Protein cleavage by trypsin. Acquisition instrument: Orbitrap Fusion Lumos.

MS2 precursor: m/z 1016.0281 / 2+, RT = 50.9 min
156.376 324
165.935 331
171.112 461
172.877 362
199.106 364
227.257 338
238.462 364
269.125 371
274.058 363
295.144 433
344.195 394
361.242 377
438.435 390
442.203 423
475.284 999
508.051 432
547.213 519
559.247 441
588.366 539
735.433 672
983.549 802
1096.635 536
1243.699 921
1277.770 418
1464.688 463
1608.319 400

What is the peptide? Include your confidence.
TPM(+15.99)SNLQFLTFFINTIK (confidence 0.99)

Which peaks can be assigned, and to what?
y3 361.242
y4 475.284
y5 588.366
y6 735.433
y8 983.549
y9 1096.635
y10 1243.699
b2 199.106
b5 547.213
a2 171.112
internal-FF 295.144
internal-PM(+15.99)SNL 559.247

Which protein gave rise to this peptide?
Glutamine synthetase, catalytic region (Fjoh_2345, A5FHE2), residues 361 to 377.